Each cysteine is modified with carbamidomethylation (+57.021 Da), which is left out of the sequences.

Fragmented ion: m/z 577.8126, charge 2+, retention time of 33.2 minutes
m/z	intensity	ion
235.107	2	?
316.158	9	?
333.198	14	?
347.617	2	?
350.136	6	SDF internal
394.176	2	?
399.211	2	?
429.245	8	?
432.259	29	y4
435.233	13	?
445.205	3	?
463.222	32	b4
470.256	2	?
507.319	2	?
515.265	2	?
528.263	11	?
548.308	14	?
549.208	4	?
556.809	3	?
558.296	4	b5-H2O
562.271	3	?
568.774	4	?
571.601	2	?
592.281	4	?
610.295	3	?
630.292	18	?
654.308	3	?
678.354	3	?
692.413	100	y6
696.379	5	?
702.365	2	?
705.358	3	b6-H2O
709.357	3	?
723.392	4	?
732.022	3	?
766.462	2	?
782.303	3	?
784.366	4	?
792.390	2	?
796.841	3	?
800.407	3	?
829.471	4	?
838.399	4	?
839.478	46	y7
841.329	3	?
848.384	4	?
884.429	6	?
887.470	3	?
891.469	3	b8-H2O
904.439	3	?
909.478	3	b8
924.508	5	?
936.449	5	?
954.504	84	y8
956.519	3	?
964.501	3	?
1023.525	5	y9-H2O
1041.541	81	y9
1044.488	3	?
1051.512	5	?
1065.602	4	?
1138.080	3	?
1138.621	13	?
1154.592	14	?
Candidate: LSDFLFVSAR
Assignment confidence: 99%
Chemical formula: C54H83N13O15
Error: -2.2 ppm
Matched intensity: 61%
Cleavages seen: 6 of 9
Protein: Corrinoid adenosyltransferase MMAB (AM587_10012320, W2P231)
Species: Phytophthora nicotianae
Residues whose order the peaks leave open: L5-F6, V7-S8, A9-R10

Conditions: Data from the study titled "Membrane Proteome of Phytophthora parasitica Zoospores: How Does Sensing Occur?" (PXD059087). Taxonomy: Phytophthora nicotianae. Experimental condition: material: zoospore flagella membrane fraction; time: zoospore stage; medium: V8 liquid medium, then 2% water agar for 7 days, zoospores released in water; extract: membrane-enriched (Mem-PER), SDS-PAGE gel band in-gel tryptic digest. Digest: trypsin. Acquisition was done on timsTOF Pro.